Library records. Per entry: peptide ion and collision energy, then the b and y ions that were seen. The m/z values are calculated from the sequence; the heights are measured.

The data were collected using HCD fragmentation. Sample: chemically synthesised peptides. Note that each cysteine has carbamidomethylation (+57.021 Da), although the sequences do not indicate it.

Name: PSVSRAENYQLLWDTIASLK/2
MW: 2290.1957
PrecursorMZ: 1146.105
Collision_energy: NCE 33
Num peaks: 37
147.113 32 y1
185.092 3 b2
260.197 28 y2
284.160 7 b3
347.229 81 y3
418.266 86 y4
527.294 11 b5
531.350 25 y5
566.773 58 b10^2+
598.331 4 b6
623.315 100 b11^2+
632.398 71 y6
679.857 51 b12^2+
727.373 29 b7
747.425 39 y7
772.896 29 b13^2+
830.410 64 b14^2+
841.416 18 b8
880.934 62 b15^2+
933.504 48 y8
937.476 8 b16^2+
972.994 6 b17^2+
1004.480 30 b9
1016.510 10 b18^2+
1046.588 22 y9
1097.579 3 y19^2+
1132.538 52 b10
1159.672 13 y10
1245.622 70 b11
1287.731 4 y11
1358.706 94 b12
1450.794 3 y12
1544.786 16 b13
1659.812 31 b14
1760.860 3 b15
1873.944 3 b16
1944.981 3 b17

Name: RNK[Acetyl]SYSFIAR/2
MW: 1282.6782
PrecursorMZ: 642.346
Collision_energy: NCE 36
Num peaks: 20
175.119 100 y1
246.156 11 y2
271.151 6 b2
359.240 5 y3
389.696 11 b6^2+
441.257 5 b3
463.230 2 b7^2+
506.309 6 y4
519.772 1 b8^2+
528.289 9 b4
593.341 11 y5
691.352 13 b5
756.404 12 y6
778.384 33 b6
843.436 24 y7
925.453 62 b7
1013.541 19 y8
1038.537 20 b8
1109.574 22 b9
1127.584 37 y9

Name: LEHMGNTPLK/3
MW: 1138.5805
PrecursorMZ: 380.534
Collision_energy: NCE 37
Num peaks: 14
147.113 100 y1
179.128 19 y3^2+
190.600 2 b3^2+
243.134 5 b2
260.197 57 y2
357.250 79 y3
380.193 61 b3
449.234 4 y8^2+
458.297 10 y4
511.233 4 b4
572.340 1 y5
629.362 12 y6
682.298 8 b6
760.402 13 y7